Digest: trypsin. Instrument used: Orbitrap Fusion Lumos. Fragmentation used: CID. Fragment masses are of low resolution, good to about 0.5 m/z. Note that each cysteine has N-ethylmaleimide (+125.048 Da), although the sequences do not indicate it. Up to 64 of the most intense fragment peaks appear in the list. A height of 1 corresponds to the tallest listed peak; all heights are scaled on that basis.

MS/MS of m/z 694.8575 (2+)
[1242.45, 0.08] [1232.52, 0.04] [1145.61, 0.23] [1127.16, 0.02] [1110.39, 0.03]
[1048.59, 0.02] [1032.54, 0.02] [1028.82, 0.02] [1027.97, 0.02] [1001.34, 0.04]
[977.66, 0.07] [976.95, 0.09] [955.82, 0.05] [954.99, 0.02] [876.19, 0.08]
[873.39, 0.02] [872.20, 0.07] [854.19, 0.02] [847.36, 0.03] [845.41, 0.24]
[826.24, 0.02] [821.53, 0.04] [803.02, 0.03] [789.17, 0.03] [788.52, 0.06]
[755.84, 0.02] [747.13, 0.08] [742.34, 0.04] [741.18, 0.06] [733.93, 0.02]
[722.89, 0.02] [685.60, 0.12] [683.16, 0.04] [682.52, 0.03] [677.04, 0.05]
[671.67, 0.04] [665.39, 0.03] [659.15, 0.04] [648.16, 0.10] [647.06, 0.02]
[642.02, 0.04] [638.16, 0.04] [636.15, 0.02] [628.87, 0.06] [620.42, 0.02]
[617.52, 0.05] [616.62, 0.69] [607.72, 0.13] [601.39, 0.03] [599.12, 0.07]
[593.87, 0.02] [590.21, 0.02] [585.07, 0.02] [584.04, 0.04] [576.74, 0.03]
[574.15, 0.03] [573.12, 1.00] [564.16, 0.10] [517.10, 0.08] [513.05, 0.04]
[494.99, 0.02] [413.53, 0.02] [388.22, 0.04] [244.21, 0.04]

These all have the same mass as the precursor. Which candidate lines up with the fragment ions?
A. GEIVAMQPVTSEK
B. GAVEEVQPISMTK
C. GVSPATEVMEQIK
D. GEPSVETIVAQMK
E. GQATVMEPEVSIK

The answer is C.

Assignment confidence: almost certain, 99%
Labelled peaks: 388.22 -> y3, 494.99 -> b6-H2O, 513.05 -> b6, 517.10 -> y4, 564.16 -> y10-H2O^2+, 573.12 -> y10^2+, 607.72 -> y11-H2O^2+, 616.62 -> y11^2+, 642.02 -> b7, 648.16 -> y5, 685.60 -> prec-H2O^2+, 741.18 -> b8, 747.13 -> y6, 854.19 -> b9-H2O, 872.20 -> b9, 873.39 -> b9 isotope, 876.19 -> y7, 1001.34 -> b10, 1232.52 -> y11, 1242.45 -> b12